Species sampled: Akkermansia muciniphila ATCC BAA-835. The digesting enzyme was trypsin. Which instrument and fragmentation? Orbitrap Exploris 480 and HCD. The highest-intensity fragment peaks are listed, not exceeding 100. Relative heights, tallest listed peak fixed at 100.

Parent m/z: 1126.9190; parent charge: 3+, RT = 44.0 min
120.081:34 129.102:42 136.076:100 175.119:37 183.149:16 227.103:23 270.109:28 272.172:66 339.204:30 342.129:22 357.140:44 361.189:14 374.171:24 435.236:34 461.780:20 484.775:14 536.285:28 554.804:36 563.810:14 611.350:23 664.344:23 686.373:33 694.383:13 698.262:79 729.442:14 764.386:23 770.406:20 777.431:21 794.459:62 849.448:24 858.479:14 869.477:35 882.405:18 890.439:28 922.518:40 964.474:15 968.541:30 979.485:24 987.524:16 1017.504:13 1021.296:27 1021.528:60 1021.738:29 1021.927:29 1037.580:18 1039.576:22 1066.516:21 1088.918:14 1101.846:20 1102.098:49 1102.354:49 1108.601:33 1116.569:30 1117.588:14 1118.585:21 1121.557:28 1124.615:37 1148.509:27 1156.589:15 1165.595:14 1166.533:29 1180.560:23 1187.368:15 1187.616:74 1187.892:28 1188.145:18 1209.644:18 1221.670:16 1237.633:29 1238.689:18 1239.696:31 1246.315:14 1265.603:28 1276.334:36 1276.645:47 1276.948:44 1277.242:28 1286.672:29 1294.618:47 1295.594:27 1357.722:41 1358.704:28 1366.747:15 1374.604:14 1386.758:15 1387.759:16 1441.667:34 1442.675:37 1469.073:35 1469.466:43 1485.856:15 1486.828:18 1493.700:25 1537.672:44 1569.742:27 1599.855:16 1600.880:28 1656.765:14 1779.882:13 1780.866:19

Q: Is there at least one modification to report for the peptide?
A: None to report.

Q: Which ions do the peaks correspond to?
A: y1 +R 175.119; y2 +P 272.172; y3 +Y 435.236; y4 +T 536.285; y5 +Q 664.344; y6 +L 777.431; y8 +SD 979.485; y9 +S 1066.516; y10 +N 1180.560; y11 +N 1294.618; y12 +F 1441.667; y13 +Q 1569.742; y15 +PI 1779.882; y15^2+ 890.439; b8 770.406; b9 +V 869.477; b10 +V 968.541; b10^2+ 484.775; b11 +A 1039.576; b12^2+ +S 563.810; b13 +I 1239.696; b14 +F 1386.758; b16 +VN 1599.855; b12-H2O 1108.601; b12-H2O^2+ 554.804; b13-H2O 1221.670; b13-H2O^2+ 611.350; internal PIQ 339.204; internal FVN 361.189; F immonium 120.081; Y immonium 136.076; b14 iso1 1387.759; y12 iso1 1442.675

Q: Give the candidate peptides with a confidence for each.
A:
1. KLAGEDGVVVASIFVNPIQFNNSSDLQTYPR | almost certain, 99%

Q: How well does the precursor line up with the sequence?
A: m/z calculated: 1126.9158. Resulting error: +2.8 ppm.

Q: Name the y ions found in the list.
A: y1, y2, y3, y4, y5, y6, y8, y9, y10, y11, y12, y13 and y15.

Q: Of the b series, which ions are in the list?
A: b8, b9, b10, b11, b12, b13, b14 and b16.

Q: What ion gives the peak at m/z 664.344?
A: Assignment for m/z 664.344: y5, i.e. the last 5 residues (QTYPR), charge 1+.